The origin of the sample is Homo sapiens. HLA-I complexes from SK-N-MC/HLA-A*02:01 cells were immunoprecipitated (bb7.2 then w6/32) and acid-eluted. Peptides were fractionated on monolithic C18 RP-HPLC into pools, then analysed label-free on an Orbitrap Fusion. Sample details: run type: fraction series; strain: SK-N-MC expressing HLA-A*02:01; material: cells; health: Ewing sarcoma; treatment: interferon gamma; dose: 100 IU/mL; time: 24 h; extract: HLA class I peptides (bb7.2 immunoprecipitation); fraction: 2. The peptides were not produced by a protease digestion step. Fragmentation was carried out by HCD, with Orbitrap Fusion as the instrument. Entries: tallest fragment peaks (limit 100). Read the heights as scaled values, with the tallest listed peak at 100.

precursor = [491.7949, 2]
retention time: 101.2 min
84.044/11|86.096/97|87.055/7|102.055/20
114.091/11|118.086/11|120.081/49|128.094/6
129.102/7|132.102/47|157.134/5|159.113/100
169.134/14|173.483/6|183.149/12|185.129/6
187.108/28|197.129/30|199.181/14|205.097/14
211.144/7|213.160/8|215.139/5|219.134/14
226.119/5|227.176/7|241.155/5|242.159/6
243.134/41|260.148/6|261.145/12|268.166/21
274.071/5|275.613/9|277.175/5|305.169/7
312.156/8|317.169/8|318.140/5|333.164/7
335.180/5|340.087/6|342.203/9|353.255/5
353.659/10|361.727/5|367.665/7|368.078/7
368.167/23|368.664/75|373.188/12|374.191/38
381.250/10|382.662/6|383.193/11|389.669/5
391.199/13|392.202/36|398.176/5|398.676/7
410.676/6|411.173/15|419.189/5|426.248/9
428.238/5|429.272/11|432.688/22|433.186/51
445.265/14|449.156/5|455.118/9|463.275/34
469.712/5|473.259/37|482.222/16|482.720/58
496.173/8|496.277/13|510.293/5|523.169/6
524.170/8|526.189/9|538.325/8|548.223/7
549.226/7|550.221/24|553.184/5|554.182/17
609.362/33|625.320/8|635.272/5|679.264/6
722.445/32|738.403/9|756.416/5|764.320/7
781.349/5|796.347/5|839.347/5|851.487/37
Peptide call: IIDPVALEI
Est. probability: 0.90
Other possibilities: LLPDGILEI (0.05)
Modifications: none
Chemical formula: C46H79N9O14
Monoisotopic mass: 981.5746 Da
Mass error: +0.6 ppm
Intensity explained: 30%
Backbone bonds with an ion: 6 of 8
Organism: Homo sapiens
Residues the ladder does not order: P4-V5
Peak labels for the leading candidate:
imm E-H2O: 84.044
imm L/I: 86.096
imm E: 102.055
y1-H2O: 114.091
y1: 132.102
a2: 199.181
b2: 227.176
y2-H2O: 243.134
y2: 261.145
internal-PVA: 268.166
internal-DPV: 312.156
b3: 342.203
internal-PVAL: 381.250
internal-DPVA: 383.193
y4: 445.265
internal-PVALE: 510.293
b5: 538.325
b6: 609.362
b7: 722.445
y7-H2O: 738.403
y7: 756.416
b8: 851.487